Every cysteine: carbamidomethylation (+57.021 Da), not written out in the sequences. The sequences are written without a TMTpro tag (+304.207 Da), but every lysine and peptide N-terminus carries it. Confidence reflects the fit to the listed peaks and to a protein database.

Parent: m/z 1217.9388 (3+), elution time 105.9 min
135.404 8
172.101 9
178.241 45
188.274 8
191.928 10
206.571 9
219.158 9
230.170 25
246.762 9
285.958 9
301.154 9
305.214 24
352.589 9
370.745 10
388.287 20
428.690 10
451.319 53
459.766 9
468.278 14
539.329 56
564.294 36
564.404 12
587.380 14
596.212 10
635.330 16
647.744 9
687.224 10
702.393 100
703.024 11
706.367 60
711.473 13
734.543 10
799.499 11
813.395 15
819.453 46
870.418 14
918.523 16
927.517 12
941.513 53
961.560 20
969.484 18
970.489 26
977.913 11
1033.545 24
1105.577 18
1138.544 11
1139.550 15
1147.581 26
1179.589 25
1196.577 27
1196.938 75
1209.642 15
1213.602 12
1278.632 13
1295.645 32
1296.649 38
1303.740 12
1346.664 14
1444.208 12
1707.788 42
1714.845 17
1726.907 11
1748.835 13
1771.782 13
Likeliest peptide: SGDAAIVDM[Dioxidation]VPGKPM[Oxidation]CVESFSDYPPLGR (confidence 0.40); alternatively anything else (confidence 0.60)
Observed mass: 3650.795 Da
Ion assignments:
m/z 305.214: whole tag
m/z 539.329: y5
m/z 564.294: b3
m/z 587.380: PGK internal
m/z 635.330: b4
m/z 702.393: y6
m/z 706.367: b5
m/z 819.453: b6
m/z 918.523: b7
m/z 941.513: b13++
m/z 1033.545: b8
m/z 1138.544: y10
m/z 1139.550: y10 M+1
m/z 1196.577: b9
m/z 1295.645: b10
m/z 1296.649: b10 M+1

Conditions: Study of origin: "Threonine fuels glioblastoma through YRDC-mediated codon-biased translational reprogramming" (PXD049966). Species of origin: Homo sapiens. Conditions of this sample: strain: GSC456; material: glioblastoma stem cells; health: glioblastoma; fraction: 04. The sample was digested using trypsin. Fragmentation: HCD; instrument: Orbitrap Fusion Lumos.